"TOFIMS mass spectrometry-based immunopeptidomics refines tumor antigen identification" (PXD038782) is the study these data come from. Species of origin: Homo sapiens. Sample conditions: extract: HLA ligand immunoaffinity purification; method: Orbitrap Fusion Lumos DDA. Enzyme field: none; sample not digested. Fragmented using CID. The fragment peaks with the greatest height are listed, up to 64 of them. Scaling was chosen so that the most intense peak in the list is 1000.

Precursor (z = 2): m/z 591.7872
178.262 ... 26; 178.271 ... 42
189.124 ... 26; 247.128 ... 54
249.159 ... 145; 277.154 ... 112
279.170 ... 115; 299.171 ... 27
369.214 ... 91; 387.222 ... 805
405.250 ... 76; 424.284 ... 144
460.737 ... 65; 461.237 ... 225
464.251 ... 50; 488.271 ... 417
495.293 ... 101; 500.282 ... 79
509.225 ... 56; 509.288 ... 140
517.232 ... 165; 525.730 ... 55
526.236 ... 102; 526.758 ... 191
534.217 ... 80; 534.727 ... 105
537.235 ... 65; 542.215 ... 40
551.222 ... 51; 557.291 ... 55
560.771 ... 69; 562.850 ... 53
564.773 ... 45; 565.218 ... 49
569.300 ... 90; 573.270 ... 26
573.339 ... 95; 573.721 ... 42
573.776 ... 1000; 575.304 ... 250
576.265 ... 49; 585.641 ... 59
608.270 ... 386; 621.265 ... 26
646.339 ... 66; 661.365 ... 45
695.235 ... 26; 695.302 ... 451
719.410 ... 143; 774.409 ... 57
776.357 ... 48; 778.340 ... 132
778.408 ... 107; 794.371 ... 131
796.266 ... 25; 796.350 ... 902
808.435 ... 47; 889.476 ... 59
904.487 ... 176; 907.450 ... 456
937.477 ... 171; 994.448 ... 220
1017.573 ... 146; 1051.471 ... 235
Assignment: FPYEASTPTGI (99%)
Mods: none
Formula: C55H79N11O18
Calculated monoisotopic mass: 1181.5605 Da
Error: -0.5 ppm
Intensity explained: 43%
Bonds covered: 6 of 10
Order not fixed by the main ion series: F1-E4, P8-T9
Peak identities:
189.124 → y2
387.222 → y4
488.271 → y5
575.304 → y6
646.339 → y7
537.235 → b4
608.270 → b5
695.302 → b6
796.350 → b7
994.448 → b9
1051.471 → b10
369.214 → y4-18
557.291 → y6-18
778.340 → b7-18
Probable co-eluting peptide: IYIDRFEDL (2+), giving y2 247.128, b2 277.154, b5 661.365, y6 794.371, b6 808.435, y7 907.450, b7 937.477